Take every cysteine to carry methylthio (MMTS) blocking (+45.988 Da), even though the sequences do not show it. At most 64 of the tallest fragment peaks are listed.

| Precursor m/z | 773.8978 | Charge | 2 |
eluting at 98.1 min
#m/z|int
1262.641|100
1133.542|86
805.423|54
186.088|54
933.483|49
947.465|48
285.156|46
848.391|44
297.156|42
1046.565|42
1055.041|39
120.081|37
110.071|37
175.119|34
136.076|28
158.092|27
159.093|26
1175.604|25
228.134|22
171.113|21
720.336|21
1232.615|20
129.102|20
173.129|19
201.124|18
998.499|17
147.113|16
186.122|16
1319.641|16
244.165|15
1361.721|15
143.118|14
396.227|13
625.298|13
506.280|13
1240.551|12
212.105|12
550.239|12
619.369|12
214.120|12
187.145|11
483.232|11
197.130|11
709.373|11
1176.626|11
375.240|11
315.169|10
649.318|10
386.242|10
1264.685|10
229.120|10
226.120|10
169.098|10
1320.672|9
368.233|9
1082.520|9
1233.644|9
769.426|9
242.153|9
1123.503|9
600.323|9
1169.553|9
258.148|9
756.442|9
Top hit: NAVSELQGELMSIR [0.99]
Modifications: none
Monoisotopic mass: 1545.7821 Da
Precursor mass error: -0.7 ppm
Taxon: Rattus norvegicus
Order not fixed by the main ion series: N1-A2, G8-E9, S12-I13
Ions assigned:
mz,ion
175.119,y1+
375.240,y3+
506.280,y4+
619.369,y5+
805.423,y7+
933.483,y8+
1046.565,y9+
1175.604,y10+
1262.641,y11+
1361.721,y12+
186.088,b2+
285.156,b3+
158.092,a2+
258.148,AVS internal

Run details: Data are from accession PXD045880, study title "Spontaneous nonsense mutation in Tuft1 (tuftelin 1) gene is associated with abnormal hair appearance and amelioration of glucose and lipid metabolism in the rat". Species of origin: Rattus norvegicus. Liver powder solubilised in 1% SDS, reduced with TCEP, alkylated with MMTS, SP4 cleanup, Lys-C/trypsin digestion, C18 desalting; 50 cm C18 nanoLC, 120 min gradient, Orbitrap Exploris 480 DDA with FAIMS (-40/-60 V). Experimental condition: strain: BXH6 recombinant inbred; material: liver; genotype: wild type. Protein cleavage by trypsin. Spectra were acquired by HCD fragmentation; the instrument was Orbitrap Exploris 480.